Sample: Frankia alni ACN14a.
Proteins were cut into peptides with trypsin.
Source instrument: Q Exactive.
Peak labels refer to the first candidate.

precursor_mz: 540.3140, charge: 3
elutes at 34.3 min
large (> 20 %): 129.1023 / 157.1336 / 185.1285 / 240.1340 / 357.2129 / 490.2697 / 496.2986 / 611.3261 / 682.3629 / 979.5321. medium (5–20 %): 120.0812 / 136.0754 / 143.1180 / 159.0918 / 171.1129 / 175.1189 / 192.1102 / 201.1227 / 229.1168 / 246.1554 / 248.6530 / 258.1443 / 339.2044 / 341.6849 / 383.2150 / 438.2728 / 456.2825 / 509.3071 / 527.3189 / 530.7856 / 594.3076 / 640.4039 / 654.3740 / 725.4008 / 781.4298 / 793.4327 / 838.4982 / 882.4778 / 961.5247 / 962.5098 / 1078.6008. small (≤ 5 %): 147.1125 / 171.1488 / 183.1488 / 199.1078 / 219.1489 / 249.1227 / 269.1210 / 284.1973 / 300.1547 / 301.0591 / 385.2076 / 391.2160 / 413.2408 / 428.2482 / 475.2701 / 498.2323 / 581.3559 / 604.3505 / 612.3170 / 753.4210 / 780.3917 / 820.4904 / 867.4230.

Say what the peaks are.
175.1189 (y1 +R); 246.1554 (y2 +A); 383.2150 (y3 +H); 192.1102 (y3 2+); 496.2986 (y4 +L); 248.6530 (y4 2+); 611.3261 (y5 +D); 682.3629 (y6 +A); 341.6849 (y6 2+); 781.4298 (y7 +V); 391.2160 (y7 2+); 882.4778 (y8 +T); 979.5321 (y9 +P); 490.2697 (y9 2+); 1078.6008 (y10 +V); 753.4210 (y14 2+); 185.1285 (b2 +IA); 284.1973 (b3 +V); 413.2408 (b4 +E); 640.4039 (b6 +KV); 838.4982 (b8 +PT); 961.5247 (y9-H2O); 962.5098 (y9-NH3); 820.4904 (b8-H2O); 157.1336 (a2); 143.1180 (AV-CO internal); 171.1129 (AV internal); 199.1078 (PT internal); 201.1227 (TV internal); 229.1168 (VE internal); 240.1340 (EK-H2O internal); 258.1443 (EK internal); 300.1547 (AVE internal); 339.2044 (VEK-H2O internal); 357.2129 (VEK internal); 428.2482 (AVEK internal); 456.2825 (VEKV internal)

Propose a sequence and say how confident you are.
IAVEKVPTVADLHAR (confidence 99%)